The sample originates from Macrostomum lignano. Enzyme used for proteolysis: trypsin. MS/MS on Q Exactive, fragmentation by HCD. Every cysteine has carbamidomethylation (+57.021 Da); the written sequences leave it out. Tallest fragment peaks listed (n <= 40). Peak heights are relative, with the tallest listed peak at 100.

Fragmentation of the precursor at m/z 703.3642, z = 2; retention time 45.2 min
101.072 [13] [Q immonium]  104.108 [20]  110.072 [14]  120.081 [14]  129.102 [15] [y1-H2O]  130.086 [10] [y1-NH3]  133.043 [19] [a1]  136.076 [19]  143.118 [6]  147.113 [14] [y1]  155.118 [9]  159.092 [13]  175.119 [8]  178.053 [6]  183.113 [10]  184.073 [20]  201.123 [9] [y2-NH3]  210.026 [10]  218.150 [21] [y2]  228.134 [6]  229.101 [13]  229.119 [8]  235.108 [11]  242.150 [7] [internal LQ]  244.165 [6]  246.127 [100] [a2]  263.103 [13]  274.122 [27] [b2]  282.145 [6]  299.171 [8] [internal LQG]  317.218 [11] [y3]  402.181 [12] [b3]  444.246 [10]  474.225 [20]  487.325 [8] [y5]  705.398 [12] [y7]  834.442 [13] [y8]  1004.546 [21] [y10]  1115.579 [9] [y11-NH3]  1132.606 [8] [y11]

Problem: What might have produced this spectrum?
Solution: CLQGLESMGLVAK
Confidence in the match: almost certain